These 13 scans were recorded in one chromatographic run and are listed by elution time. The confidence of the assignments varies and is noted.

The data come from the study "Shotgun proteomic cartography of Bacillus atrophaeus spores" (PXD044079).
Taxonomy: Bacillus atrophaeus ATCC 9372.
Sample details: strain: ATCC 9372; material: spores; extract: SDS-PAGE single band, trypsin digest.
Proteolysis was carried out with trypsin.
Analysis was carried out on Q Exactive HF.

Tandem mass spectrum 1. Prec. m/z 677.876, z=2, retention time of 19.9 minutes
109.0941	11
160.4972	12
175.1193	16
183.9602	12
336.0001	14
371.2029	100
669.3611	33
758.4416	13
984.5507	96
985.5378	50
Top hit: RVDPETGKVTPR
Estimated confidence: fairly high
Lower-ranked matches: -
Peak assignments: 371.2029: b3 | 984.5507: y9 | 669.3611: prec-NH3²⁺ | 175.1193: y1 | 758.4416: y7

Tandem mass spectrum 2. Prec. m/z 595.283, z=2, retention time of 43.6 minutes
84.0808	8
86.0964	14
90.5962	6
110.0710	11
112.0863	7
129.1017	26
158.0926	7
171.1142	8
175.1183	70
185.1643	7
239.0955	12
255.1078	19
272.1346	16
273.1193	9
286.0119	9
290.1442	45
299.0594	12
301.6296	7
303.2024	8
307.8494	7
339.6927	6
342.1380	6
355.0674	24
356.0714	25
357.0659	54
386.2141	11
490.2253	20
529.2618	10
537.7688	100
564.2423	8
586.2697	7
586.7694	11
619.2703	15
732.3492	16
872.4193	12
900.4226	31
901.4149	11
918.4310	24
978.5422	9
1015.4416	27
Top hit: DRWIEAEDR
Estimated confidence: high
Lower-ranked matches: -
Peak assignments: 537.7688: y8²⁺ | 175.1183: y1 | 290.1442: y2 | 900.4226: b7 | 1015.4416: b8 | 918.4310: y7 | 490.2253: y4 | 255.1078: b2-NH3 | 272.1346: b2 | 732.3492: y6 | 619.2703: y5 | 86.0964: imm(L/I) | 872.4193: a7 | 586.7694: prec-NH3²⁺ | 529.2618: y8-NH3²⁺ | 273.1193: y2-NH3 | 112.0863: imm(R-NH3) | 586.2697: prec-H2O²⁺ | 158.0926: y1-NH3

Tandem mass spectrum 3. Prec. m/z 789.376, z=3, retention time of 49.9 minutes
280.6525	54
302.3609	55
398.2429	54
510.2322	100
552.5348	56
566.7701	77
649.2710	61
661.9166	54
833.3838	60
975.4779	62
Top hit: [-17.0265]-QREDHIAGEITSAEQKNEEAK
Estimated confidence: fairly high
Lower-ranked matches: -
Peak assignments: 510.2322: b9²⁺ | 566.7701: b10²⁺ | 975.4779: y8 | 649.2710: b5

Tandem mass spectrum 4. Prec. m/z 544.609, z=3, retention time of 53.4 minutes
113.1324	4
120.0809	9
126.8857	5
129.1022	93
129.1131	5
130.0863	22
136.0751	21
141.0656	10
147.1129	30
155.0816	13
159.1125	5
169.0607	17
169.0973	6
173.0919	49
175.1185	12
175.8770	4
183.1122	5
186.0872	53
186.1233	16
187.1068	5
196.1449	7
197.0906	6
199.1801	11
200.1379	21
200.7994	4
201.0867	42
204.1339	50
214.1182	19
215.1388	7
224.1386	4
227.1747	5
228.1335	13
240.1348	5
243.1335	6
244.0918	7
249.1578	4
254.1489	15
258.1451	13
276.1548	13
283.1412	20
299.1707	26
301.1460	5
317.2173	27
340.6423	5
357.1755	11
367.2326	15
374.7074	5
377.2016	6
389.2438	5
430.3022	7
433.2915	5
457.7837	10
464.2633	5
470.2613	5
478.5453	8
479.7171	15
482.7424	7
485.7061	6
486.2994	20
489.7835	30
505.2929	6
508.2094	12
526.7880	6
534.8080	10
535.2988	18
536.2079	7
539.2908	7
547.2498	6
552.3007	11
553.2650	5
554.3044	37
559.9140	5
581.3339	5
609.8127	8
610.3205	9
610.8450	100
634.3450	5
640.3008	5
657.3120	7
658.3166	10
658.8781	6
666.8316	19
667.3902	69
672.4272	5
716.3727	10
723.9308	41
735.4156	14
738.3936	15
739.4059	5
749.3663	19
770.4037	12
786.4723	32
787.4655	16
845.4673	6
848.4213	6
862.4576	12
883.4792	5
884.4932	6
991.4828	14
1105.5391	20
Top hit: AEVNLNEIDEKTEK
Estimated confidence: high
Lower-ranked matches: -
Peak assignments: 129.1022: y1-H2O | 173.0919: a2 | 201.0867: b2 | 147.1129: y1 | 130.0863: y1-NH3 | 1105.5391: y9 | 749.3663: y6 | 666.8316: y11²⁺ | 991.4828: y8 | 258.1451: y2-H2O | 276.1548: y2 | 862.4576: y7 | 357.1755: int LNE | 658.3166: y11-NH3²⁺ | 716.3727: y12²⁺ | 609.8127: y10²⁺ | 505.2929: y4 | 377.2016: y3 | 634.3450: y5 | 553.2650: y9²⁺ | 470.2613: int LNEI

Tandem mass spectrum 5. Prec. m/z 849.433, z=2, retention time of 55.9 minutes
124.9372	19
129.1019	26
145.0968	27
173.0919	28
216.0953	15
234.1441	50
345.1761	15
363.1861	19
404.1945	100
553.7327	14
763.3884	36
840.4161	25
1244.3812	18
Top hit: TATNTTDKEFLLESK
Estimated confidence: low
Lower-ranked matches: -
Peak assignments: 234.1441: y2 | 763.3884: y13²⁺ | 173.0919: b2 | 145.0968: a2 | 129.1019: y1-H2O | 840.4161: prec-H2O²⁺ | 363.1861: y3 | 345.1761: y3-H2O

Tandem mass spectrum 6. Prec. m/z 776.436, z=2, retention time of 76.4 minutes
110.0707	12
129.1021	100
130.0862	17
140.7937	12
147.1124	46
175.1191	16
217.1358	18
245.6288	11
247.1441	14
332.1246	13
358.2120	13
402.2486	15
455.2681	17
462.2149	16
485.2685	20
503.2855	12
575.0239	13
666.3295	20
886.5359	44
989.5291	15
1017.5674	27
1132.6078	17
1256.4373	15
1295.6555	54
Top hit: KKYDMPIIMLTAK
Estimated confidence: high
Lower-ranked matches: -
Peak assignments: 129.1021: y1-H2O | 1295.6555: y11 | 147.1124: y1 | 886.5359: y8 | 1017.5674: y9 | 666.3295: b5 | 455.2681: int MPII | 1132.6078: y10 | 130.0862: y1-NH3 | 989.5291: b8 | 402.2486: b3-H2O | 358.2120: int IIM

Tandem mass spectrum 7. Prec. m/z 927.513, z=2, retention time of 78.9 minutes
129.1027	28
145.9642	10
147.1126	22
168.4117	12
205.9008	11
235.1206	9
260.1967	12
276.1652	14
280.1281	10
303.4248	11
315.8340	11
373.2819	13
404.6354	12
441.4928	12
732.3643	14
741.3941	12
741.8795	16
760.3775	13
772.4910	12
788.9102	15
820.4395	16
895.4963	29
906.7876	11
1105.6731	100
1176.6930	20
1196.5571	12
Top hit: LTGTSM[+15.9949]AAPHVSGALALIK
Estimated confidence: fairly high
Lower-ranked matches: -
Peak assignments: 1105.6731: y11 | 129.1027: y1-H2O | 147.1126: y1 | 820.4395: y17²⁺ | 788.9102: b17-H2O²⁺ | 732.3643: b16-H2O²⁺ | 373.2819: y3 | 772.4910: y8 | 260.1967: y2 | 235.1206: int PH

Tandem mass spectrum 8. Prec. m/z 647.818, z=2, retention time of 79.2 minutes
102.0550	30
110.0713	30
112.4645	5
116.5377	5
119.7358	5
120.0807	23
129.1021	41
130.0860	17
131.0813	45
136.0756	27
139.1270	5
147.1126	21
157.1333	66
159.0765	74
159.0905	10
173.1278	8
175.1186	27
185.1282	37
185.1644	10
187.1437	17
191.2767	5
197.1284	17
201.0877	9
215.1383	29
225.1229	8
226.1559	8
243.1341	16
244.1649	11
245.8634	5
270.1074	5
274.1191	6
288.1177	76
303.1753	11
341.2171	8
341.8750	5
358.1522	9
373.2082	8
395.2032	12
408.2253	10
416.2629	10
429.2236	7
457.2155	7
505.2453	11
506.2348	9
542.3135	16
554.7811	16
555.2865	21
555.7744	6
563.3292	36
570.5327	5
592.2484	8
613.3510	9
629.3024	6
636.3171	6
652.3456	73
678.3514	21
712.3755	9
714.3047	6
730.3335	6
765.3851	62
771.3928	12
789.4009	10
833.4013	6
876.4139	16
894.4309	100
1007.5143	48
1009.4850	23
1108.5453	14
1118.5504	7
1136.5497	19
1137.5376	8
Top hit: SAEIESDFLQR
Estimated confidence: high
Lower-ranked matches: -
Peak assignments: 894.4309: y7 | 288.1177: b3 | 159.0765: b2 | 765.3851: y6 | 1007.5143: y8 | 131.0813: a2 | 563.3292: y4 | 102.0550: imm(E) | 215.1383: int EI-CO | 175.1186: y1 | 120.0807: imm(F) | 678.3514: y5 | 1136.5497: y9 | 243.1341: int EI | 876.4139: y7-H2O | 303.1753: y2 | 416.2629: y3 | 201.0877: int AE | 225.1229: int EI-H2O | 1118.5504: y9-H2O | 714.3047: b7-H2O | 270.1074: b3-H2O

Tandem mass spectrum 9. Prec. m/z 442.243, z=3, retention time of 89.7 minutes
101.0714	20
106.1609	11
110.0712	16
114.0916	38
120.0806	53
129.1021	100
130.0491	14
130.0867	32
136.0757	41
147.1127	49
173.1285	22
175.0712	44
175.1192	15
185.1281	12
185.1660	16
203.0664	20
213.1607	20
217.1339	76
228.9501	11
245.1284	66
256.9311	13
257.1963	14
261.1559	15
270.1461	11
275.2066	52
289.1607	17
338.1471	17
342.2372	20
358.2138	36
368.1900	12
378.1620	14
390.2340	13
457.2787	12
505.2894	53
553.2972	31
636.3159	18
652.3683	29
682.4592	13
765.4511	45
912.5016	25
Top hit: DSIPFLVYDKK
Estimated confidence: high
Lower-ranked matches: -
Peak assignments: 129.1021: y1-H2O | 217.1339: int PF-CO | 245.1284: int PF | 120.0806: imm(F) | 505.2894: y8²⁺ | 275.2066: y2 | 147.1127: y1 | 765.4511: y6 | 175.0712: a2 | 136.0757: imm(Y) | 358.2138: int IPF | 130.0867: y1-NH3 | 553.2972: y4 | 652.3683: y5 | 213.1607: int LV | 203.0664: b2 | 185.1660: int LV-CO | 257.1963: y2-H2O | 390.2340: y3 | 457.2787: int PFLV

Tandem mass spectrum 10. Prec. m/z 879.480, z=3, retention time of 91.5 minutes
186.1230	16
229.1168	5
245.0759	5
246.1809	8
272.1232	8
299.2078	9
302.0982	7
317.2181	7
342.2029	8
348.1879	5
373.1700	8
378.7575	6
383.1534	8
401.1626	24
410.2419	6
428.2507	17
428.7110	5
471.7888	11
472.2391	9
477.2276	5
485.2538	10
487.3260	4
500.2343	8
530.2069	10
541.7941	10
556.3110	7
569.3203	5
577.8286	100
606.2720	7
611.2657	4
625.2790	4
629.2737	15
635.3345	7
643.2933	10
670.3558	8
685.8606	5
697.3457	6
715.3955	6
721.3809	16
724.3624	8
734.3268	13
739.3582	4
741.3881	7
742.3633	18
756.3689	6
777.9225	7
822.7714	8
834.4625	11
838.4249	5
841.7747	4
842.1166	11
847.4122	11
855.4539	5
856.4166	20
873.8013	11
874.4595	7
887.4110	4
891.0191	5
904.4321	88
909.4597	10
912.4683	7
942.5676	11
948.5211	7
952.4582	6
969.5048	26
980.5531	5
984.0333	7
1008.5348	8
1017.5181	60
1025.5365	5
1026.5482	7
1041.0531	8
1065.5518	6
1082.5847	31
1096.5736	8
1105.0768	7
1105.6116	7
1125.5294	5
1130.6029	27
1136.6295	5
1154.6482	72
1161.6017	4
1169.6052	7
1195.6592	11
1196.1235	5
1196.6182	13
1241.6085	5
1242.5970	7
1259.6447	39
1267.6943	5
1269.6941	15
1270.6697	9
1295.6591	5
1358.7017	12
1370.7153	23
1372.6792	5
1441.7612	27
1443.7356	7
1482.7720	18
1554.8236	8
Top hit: LGKEQNADILIATDPDADRLGIAVK
Estimated confidence: high
Lower-ranked matches: -
Peak assignments: 577.8286: y11²⁺ | 1154.6482: y11 | 1082.5847: b10 | 1441.7612: y14 | 969.5048: b9 | 1370.7153: y13 | 856.4166: b8 | 1482.7720: b14 | 428.2507: b4 | 721.3809: y14²⁺ | 186.1230: int GK | 1269.6941: y12 | 873.8013: prec-NH3³⁺ | 942.5676: y9 | 1195.6592: b11 | 471.7888: y9²⁺ | 834.4625: y16²⁺ | 485.2538: b9²⁺ | 541.7941: b10²⁺ | 299.2078: b3 | 1554.8236: y15 | 1041.0531: y20²⁺ | 246.1809: y2 | 1096.5736: y21-NH3²⁺ | 342.2029: int DIL | 724.3624: b7-NH3 | 670.3558: b6 | 822.7714: y23³⁺ | 317.2181: y3 | 874.4595: b17-H2O²⁺ | 302.0982: int DAD | 1169.6052: y22²⁺ | 948.5211: y18²⁺ | 556.3110: b5 | 635.3345: y12²⁺ | 984.0333: y19²⁺ | 777.9225: y15²⁺ | 741.3881: b7 | 1105.0768: y21²⁺ | 1065.5518: b10-NH3 | 952.4582: b9-NH3 | 410.2419: b4-H2O | 378.7575: y7²⁺ | 891.0191: y17²⁺ | 1136.6295: y11-H2O | 685.8606: y13²⁺ | 569.3203: y11-NH3²⁺ | 229.1168: int DI | 428.7110: b8²⁺ | 1196.1235: b23²⁺ | 487.3260: y5
Likely also present: VGDEVEIIGLQEENSK/2 at m/z 879.94, with 272.1232: b3 | 348.1879: y3 | 401.1626: b4 | 477.2276: y4 | 500.2343: b5 | 606.2720: y5 | 629.2737: b6 | 734.3268: y6 | 742.3633: b7 | 847.4122: y7 | 904.4321: y8 | 912.4683: b9 | 1017.5181: y9 | 1130.6029: y10 | 1259.6447: y11

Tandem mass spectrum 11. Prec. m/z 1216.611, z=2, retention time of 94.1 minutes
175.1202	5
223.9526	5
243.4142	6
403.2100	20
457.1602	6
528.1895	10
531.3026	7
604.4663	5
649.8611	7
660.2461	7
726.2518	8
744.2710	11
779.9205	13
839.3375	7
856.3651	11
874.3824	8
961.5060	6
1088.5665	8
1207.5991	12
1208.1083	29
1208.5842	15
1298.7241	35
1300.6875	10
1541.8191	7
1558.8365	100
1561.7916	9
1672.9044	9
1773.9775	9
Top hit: QSEEADTLPYPLQNTLTKPMR
Estimated confidence: fairly high
Lower-ranked matches: -
Peak assignments: 1558.8365: y13 | 1298.7241: y11 | 1208.1083: prec-NH3²⁺ | 403.2100: y3 | 779.9205: y13²⁺ | 1207.5991: prec-H2O²⁺ | 744.2710: b7-NH3 | 856.3651: b8-H2O | 528.1895: b5-NH3 | 874.3824: b8 | 1088.5665: y9 | 1541.8191: y13-NH3 | 660.2461: b6 | 649.8611: y11²⁺ | 531.3026: y4 | 457.1602: b4-NH3 | 175.1202: y1

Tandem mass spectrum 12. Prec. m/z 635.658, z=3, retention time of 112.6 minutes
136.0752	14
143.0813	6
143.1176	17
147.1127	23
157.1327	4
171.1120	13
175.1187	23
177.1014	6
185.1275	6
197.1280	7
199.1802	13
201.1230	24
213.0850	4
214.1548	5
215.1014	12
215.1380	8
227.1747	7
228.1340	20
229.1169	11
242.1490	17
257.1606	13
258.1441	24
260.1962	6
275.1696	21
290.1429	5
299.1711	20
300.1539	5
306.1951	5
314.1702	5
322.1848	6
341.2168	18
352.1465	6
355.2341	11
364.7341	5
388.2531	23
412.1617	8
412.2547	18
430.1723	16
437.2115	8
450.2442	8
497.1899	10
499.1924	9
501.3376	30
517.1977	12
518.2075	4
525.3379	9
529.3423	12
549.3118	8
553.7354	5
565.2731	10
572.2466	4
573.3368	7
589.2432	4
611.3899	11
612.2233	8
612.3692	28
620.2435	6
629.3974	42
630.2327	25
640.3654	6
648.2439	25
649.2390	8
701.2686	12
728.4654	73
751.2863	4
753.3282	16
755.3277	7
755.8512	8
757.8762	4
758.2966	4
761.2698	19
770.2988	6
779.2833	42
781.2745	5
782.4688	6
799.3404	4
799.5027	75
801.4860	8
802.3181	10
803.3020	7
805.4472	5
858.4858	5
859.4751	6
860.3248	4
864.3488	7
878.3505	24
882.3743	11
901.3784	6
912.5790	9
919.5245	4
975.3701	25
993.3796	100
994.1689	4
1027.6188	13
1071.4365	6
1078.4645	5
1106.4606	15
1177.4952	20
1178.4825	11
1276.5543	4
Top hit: EYHSMMVDIAVQLIQK
Estimated confidence: high
Lower-ranked matches: -
Peak assignments: 993.3796: b8 | 799.5027: y7 | 728.4654: y6 | 629.3974: y5 | 779.2833: b6 | 501.3376: y4 | 612.3692: y5-NH3 | 630.2327: b5-H2O | 648.2439: b5 | 975.3701: b8-H2O | 878.3505: b7 | 201.1230: int DI-CO | 258.1441: y2-NH3 | 388.2531: y3 | 147.1127: y1 | 275.1696: y2 | 299.1711: int AVQ | 228.1340: int VQ | 1177.4952: b10 | 761.2698: b6-H2O | 341.2168: int VQL | 412.2547: int IAVQ | 242.1490: int QL | 143.1176: int AV-CO | 430.1723: b3 | 1106.4606: b9 | 136.0752: imm(Y) | 1027.6188: y9 | 171.1120: int AV | 257.1606: y2-H2O | 199.1802: int LI-CO | 517.1977: b4 | 215.1014: int VD | 229.1169: int DI | 355.2341: int QLI | 497.1899: b8²⁺ | 912.5790: y8 | 499.1924: b4-H2O | 412.1617: b3-H2O | 227.1747: int LI | 185.1275: int IA | 782.4688: y7-NH3 | 620.2435: a5 | 553.7354: b9²⁺ | 300.1539: int DIA | 364.7341: y6²⁺ | 1078.4645: a9 | 214.1548: int QL-CO | 1276.5543: b11 | 157.1327: int IA-CO | 589.2432: b10²⁺ | 751.2863: a6

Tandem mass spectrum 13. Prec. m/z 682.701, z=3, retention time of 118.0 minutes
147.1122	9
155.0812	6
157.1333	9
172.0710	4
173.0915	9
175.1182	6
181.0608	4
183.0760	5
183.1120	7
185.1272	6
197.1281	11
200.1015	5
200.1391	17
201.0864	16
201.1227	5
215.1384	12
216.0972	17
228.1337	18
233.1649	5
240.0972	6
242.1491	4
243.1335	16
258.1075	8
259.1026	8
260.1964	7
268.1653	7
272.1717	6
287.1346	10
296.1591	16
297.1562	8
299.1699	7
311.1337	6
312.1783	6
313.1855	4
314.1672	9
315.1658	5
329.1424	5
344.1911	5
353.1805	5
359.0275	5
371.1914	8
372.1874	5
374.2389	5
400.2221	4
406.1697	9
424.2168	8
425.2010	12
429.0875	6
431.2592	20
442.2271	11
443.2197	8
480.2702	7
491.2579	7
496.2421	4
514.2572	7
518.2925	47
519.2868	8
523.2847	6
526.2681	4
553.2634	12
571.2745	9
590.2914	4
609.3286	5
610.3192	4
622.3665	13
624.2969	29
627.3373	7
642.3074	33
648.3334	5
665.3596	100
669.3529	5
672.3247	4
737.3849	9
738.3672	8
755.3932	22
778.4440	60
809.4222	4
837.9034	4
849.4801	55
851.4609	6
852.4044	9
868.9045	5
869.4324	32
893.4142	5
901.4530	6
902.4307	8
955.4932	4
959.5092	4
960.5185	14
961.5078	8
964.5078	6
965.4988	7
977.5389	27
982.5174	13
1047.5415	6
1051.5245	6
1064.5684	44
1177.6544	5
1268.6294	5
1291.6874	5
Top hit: EALEQAINISQALFSGNIK
Estimated confidence: high
Lower-ranked matches: -
Peak assignments: 665.3596: y6 | 778.4440: y7 | 849.4801: y8 | 518.2925: y5 | 1064.5684: y10 | 642.3074: b6 | 869.4324: b8 | 624.2969: b6-H2O | 977.5389: y9 | 755.3932: b7 | 431.2592: y4 | 228.1337: int IN | 200.1391: int IN-CO | 216.0972: int SQ | 201.0864: b2 | 296.1591: b3-H2O | 243.1335: int LE | 960.5185: y9-NH3 | 982.5174: b9 | 553.2634: b5-H2O | 215.1384: int LE-CO | 425.2010: b4-H2O | 442.2271: int ALEQ | 287.1346: int SQA | 852.4044: b8-NH3 | 314.1672: b3 | 147.1122: y1 | 157.1333: int AL-CO | 173.0915: a2 | 406.1697: int FSGN | 737.3849: b7-H2O | 571.2745: b5 | 297.1562: int NIS-H2O | 258.1075: int EQ | 371.1914: int LEQ | 259.1026: int SGN | 738.3672: b7-NH3 | 183.1120: int IS-H2O | 299.1699: int AIN | 480.2702: y9-H2O²⁺ | 260.1964: y2 | 965.4988: b9-NH3 | 185.1272: int AL | 964.5078: b9-H2O | 240.0972: int EQ-H2O | 1047.5415: y10-NH3 | 311.1337: int EQA-H2O | 648.3334: y6-NH3 | 1291.6874: y12 | 374.2389: y3 | 200.1015: int QA | 201.1227: int IS | 372.1874: int SGNI | 1177.6544: y11 | 315.1658: int NIS | 329.1424: int EQA | 183.0760: b2-H2O | 353.1805: int LEQ-H2O | 172.0710: int GN | 313.1855: int QAI